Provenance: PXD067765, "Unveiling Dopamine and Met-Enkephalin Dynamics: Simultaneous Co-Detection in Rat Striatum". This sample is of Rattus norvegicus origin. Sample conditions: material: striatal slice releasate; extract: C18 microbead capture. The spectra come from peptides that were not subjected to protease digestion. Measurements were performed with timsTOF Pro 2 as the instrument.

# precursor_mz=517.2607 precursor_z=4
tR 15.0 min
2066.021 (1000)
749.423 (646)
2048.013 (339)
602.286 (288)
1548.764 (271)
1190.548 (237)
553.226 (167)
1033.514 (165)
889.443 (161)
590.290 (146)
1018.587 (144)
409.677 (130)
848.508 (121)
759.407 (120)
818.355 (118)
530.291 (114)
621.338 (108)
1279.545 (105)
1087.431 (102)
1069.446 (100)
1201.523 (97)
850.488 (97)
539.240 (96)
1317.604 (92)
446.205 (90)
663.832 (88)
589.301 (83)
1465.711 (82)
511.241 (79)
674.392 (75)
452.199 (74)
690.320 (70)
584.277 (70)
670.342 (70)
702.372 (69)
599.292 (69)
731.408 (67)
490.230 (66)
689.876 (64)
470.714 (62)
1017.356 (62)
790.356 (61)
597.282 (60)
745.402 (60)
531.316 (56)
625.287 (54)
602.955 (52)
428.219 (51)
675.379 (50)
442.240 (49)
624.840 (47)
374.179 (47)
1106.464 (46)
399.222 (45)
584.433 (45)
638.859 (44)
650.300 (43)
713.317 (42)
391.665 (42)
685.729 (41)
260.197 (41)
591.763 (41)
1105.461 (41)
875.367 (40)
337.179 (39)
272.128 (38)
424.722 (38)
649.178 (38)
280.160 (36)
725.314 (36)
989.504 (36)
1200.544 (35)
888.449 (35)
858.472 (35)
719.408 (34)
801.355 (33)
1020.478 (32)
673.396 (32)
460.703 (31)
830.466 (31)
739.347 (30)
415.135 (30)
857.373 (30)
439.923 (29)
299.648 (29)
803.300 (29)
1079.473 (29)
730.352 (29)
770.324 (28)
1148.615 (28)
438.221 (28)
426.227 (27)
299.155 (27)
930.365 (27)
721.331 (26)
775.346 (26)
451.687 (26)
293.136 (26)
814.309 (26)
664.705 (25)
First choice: RDKSDSETEGLVFARDLK (prob. 99%)
Formula: C87H144N26O32
Calculated mass: 2065.0440 Da
Explained intensity: 48%
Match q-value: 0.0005
Source protein: Band 4.1-like protein 1 (Epb41l1, Q9WTP0)
Residues: 645-662
Species: Rattus norvegicus
Annotated peaks:
260.197,y2
531.316,y4
749.423,y6
848.508,y7
1018.587,y9
624.840,y11++
272.128,b2
602.286,b5
818.355,b7
409.677,b7++
1105.461,b10
553.226,b10++
1317.604,b12
602.955,b16+++
731.408,y6-H2O
830.466,y7-H2O
889.443,y16-NH3++
584.277,b5-H2O
293.136,b5-NH3++
451.687,b8-NH3++
1087.431,b10-H2O
1200.544,b11-H2O
1201.523,b11-NH3
650.300,b12-H2O++
790.356,a7
1033.514,p++
2066.021,p
399.222,internal EGLV
490.230,internal FARD
1106.464,b10 M+1